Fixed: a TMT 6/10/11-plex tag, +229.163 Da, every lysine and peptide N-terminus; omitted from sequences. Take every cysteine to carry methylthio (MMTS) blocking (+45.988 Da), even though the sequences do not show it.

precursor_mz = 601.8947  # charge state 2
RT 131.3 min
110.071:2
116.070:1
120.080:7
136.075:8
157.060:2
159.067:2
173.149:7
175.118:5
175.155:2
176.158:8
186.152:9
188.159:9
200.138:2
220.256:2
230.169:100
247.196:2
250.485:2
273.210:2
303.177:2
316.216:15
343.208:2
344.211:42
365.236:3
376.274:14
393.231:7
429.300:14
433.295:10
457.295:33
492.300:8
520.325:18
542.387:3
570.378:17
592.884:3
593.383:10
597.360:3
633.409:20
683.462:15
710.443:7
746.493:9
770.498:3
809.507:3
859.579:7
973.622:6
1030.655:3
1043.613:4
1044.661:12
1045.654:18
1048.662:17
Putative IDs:
- NLLLSGK (confidence 98%)
Modifications: only the fixed ones | Chemical formula: C49[13C]8H101N11[15N]2O14 | Theoretical neutral mass: 1201.7800 Da | Matched intensity: 68% | Precursor neutral mass: 1201.775 Da | Order not fixed by the main ion series: none
Explained peaks: 230.169 [tag ion]; 316.216 [a1]; 344.211 [b1]; 365.236 [y5-NH3^2]; 376.274 [y1]; 429.300 [a2]; 433.295 [y2]; 457.295 [b2]; 520.325 [y3]; 542.387 [a3]; 570.378 [b3]; 592.884 [p-H2O^2]; 593.383 [p-NH3^2]; 633.409 [y4]; 683.462 [b4]; 746.493 [y5]; 770.498 [b5]; 809.507 [b6-H2O]; 859.579 [y6]

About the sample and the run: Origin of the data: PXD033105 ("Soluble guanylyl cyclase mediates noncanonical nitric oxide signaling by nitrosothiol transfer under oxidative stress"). The study covers Mus musculus and Rattus norvegicus. The peptides result from digestion with trypsin. Instrument = Q Exactive HF.